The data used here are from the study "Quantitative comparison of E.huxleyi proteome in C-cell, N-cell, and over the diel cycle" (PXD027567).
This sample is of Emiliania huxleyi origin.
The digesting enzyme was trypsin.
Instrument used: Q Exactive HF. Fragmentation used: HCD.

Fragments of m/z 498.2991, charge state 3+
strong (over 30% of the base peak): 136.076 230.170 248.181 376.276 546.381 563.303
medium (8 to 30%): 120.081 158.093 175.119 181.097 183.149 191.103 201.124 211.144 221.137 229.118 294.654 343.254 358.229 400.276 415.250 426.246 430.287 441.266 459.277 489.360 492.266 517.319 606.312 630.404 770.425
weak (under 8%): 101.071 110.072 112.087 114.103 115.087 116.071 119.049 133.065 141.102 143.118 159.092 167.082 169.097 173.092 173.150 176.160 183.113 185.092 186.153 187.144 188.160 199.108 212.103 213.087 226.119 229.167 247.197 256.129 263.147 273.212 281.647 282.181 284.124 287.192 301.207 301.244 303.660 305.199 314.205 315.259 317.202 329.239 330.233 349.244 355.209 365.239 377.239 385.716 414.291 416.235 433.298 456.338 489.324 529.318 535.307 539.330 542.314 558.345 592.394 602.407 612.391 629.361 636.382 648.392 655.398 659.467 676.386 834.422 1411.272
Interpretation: [+229.1629]-QTM[+15.9949]LDIGLK[+229.1629] [secure]
Elemental formula: C60[13C]8H119N13[15N]2O19S
Calculated monoisotopic mass: 1491.8736 Da
Mass error: +1.2 ppm
Bond coverage: 7 of 8
Protein match: Aminotransferase class I/classII large domain-containing protein (EMIHUDRAFT_456646, R1EUC3)
Taxon: Emiliania huxleyi
Order taken from the database: L4-D5
Peak identities: tag ion = 230.170, y1 = 376.276, y3 = 546.381, b3 = 606.312, b2 = 459.277, b2-H2O = 441.266, y2 = 489.360, b1 = 358.229, b5-CH4SO = 770.425, b3-CH4SO = 542.314, b5 = 834.422, y4 = 659.467, y4(2+) = 330.233, immonium Q = 101.071, b4-CH4SO = 655.398